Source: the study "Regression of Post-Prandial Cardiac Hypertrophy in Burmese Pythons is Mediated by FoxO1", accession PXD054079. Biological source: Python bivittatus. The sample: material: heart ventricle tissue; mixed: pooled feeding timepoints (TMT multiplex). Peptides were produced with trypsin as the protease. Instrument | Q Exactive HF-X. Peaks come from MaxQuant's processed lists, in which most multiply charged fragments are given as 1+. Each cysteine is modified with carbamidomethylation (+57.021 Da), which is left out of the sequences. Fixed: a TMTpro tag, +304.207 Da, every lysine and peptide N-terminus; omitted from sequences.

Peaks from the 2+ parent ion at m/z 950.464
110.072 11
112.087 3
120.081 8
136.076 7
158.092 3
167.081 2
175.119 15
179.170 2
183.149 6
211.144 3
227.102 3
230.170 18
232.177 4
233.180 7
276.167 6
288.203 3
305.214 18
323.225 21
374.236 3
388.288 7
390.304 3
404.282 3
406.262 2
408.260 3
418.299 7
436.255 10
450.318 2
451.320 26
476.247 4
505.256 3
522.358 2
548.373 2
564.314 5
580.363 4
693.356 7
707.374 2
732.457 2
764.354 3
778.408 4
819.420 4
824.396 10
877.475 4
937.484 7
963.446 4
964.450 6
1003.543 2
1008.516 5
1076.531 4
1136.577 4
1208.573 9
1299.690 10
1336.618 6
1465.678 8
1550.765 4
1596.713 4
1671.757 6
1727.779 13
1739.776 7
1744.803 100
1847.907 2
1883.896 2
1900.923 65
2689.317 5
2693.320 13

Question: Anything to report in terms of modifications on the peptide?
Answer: The answer is no.

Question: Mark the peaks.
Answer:
305.214  cleaved tag
175.119  y1
824.396  b4
436.255  b1
693.356  b3
937.484  b5
1336.618  y11
564.314  b2
1008.516  b6
963.446  y8
1076.531  y9
1136.577  b7
408.260  a1
158.092  y1-NH3
764.354  y6
505.256  y4
112.087  immonium R-NH3

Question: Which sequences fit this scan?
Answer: MQEMIAQMQAQMR - near certain

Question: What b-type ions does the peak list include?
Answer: b1, b2, b3, b4, b5, b6 and b7.

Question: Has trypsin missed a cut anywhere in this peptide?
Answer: No site was missed.